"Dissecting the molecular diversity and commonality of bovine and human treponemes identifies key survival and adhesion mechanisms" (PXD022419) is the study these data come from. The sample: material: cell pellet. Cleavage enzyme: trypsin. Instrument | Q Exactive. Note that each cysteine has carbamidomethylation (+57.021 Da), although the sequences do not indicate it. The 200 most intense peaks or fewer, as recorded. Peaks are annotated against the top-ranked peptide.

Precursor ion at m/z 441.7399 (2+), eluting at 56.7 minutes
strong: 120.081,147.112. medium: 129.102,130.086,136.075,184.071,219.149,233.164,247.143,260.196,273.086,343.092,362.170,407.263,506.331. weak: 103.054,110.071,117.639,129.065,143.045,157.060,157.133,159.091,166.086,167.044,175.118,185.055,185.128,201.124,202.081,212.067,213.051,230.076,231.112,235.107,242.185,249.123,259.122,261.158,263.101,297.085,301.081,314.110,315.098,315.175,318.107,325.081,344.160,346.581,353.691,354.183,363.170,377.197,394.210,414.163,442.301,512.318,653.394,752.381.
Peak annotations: Imm-F (120.081) | y1-H2O (129.102) | y1-NH3 (130.086) | y1 (147.112) | a2 (202.081) | b2-H2O (212.067) | b2-NH3 (213.051) | int. FV-CO (219.149) | b2 (230.076) | int. FL-CO (233.164) | int. DF-CO (235.107) | y2-H2O (242.185) | int. FV (247.143) | y2 (260.196) | int. FL (261.158) | int. DF (263.101) | int. DFV (362.170) | int. DFV iso1 (363.170) | int. FVF (394.210) | y3 (407.263) | y4 (506.331) | y5 (653.394)
Call: NDFVFLK
Est. probability: 0.99
Modifications: none
Chemical formula: C43H63N9O11
Mass error: +0.6 ppm
Backbone bonds with an ion: 5 of 6